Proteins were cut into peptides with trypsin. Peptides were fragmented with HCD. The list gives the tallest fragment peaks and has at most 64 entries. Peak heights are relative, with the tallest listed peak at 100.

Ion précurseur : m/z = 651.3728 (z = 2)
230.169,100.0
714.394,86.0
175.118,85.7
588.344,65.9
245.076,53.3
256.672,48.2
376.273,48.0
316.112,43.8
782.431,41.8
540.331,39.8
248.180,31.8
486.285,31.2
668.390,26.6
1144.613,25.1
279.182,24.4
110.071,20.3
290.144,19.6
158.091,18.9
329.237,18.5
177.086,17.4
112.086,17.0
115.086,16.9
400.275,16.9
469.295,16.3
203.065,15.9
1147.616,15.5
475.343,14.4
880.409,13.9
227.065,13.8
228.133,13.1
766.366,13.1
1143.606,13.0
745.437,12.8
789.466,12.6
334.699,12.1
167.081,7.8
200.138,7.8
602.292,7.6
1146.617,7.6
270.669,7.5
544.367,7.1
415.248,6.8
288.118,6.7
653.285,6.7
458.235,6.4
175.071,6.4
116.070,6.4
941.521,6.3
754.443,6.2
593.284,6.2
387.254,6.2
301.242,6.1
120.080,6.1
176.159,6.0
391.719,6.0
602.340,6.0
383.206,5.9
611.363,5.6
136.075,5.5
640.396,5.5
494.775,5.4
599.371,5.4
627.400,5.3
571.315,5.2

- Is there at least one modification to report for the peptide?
  Yes, this peptide carries a TMT 6/10/11-plex tag on the N-terminus.

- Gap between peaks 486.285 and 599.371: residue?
  A difference of 113.086 is observed; it matches leucine or isoleucine (L/I), residue mass 113.084.

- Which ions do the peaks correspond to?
  175.118 [y1 +R] | 588.344 [y5] | 415.248 [b3 +[+229.1629]-GGA] | 486.285 [b4 +A] | 599.371 [b5 +L] | 714.394 [b6 +D] | 941.521 [b8 +IN] | 158.091 [y1-NH3] | 458.235 [y4-NH3] | 571.315 [y5-NH3] | 387.254 [a3] | 112.086 [Imm-R-NH3] | 230.169 [intact tag]

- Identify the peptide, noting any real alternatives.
  [+229.1629]-GGAALDINSVR
Assignment confidence: secure
Competing matches: none

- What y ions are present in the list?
  y1 and y5.